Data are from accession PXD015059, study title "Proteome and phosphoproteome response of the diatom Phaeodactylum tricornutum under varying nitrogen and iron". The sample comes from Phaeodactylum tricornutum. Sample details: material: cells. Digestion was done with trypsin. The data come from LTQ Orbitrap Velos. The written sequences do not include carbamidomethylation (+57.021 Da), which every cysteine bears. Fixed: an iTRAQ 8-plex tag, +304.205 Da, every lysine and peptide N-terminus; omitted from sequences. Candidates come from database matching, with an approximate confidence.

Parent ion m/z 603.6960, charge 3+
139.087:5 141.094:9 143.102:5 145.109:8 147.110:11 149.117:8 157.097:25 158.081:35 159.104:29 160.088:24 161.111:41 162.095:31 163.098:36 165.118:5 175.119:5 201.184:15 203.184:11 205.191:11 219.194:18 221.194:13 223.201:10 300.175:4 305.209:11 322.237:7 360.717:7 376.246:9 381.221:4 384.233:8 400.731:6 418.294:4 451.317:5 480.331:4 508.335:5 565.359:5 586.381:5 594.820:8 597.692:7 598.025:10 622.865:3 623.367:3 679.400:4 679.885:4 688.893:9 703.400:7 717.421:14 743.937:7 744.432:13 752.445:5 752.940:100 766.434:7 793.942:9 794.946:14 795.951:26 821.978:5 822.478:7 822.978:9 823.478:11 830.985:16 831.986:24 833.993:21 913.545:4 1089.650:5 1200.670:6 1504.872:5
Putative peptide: ASTRPLLSNGGK
Confidence: 0.90
Modified residues: only the fixed ones
Monoisotopic mass: 1808.0730 Da
Precursor error: -3.7 ppm
Intensity explained: 15%
Backbone bonds with an ion: 7 of 11
Order taken from the database: S2-R4, P5-L7
Peaks accounted for:
139.087 5 none
141.094 9 none
143.102 5 none
145.109 8 none
147.110 11 none
149.117 8 none
157.097 25 none
158.081 35 none
159.104 29 none
160.088 24 none
161.111 41 none
162.095 31 none
163.098 36 none
165.118 5 none
175.119 5 none
201.184 15 none
203.184 11 none
205.191 11 none
219.194 18 none
221.194 13 none
223.201 10 none
300.175 4 none
305.209 11 whole tag
322.237 7 none
360.717 7 b4(2+)
376.246 9 b1
381.221 4 none
384.233 8 none
400.731 6 b5-NH3(2+)
418.294 4 none
451.317 5 y1
480.331 4 none
508.335 5 y2
565.359 5 y3
586.381 5 none
594.820 8 none
597.692 7 parent-H2O(3+)
598.025 10 parent-NH3(3+)
622.865 3 b9(2+)
623.367 3 b9(2+) iso1
679.400 4 y4
679.885 4 b11(2+)
688.893 9 none
703.400 7 b4-NH3
717.421 14 y11(2+)
743.937 7 none
744.432 13 none
752.445 5 none
752.940 100 none
766.434 7 y5
793.942 9 none
794.946 14 none
795.951 26 none
821.978 5 none
822.478 7 none
822.978 9 none
823.478 11 none
830.985 16 none
831.986 24 none
833.993 21 none
913.545 4 b6-NH3
1089.650 5 y8
1200.670 6 none
1504.872 5 none